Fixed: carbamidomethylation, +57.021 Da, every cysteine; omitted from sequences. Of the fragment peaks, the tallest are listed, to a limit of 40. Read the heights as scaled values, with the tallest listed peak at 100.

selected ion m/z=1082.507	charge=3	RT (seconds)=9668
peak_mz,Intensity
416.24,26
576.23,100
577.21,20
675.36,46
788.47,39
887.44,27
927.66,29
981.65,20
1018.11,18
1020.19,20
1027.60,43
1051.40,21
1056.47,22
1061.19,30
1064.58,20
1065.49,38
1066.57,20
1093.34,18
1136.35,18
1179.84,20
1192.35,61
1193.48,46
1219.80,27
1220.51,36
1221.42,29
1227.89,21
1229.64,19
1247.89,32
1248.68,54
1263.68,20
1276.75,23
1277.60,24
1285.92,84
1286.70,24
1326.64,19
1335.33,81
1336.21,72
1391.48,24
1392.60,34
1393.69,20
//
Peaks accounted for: y4 = 416.24, y5 +C = 576.23, y6 +V = 675.36, y7 +L = 788.47, y8 +V = 887.44, y18 2+ = 927.66, y20 2+ +AQ[Deamidated] = 1027.60, y24 2+ = 1227.89, b10 = 1093.34, b12 +VA = 1263.68, b13 +Q[Deamidated] = 1392.60, b22 2+ = 1136.35, b23 2+ +S = 1179.84, b24 2+ +V = 1229.64, b25 2+ +L = 1285.92, b24-H2O 2+ = 1220.51, b26-H2O 2+ = 1326.64, a10 = 1065.49, y5 isotope = 577.21, b13 isotope = 1393.69
Proposed peptide: NYDGDVQSDVVAQ[Deamidated]GYGSLGLMTSVLVCPDGK, favoured
Observed mass: 3244.499 Da

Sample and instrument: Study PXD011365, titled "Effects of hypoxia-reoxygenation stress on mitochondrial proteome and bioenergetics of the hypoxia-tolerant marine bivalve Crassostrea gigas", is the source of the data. Biological source: Magallana gigas. Experimental condition: material: gill mitochondria; extract: phosphoprotein-enriched mitochondrial proteins. The protease here was trypsin. Frag. method: CID. Low-resolution MS/MS; allow 0.5 m/z on fragment masses.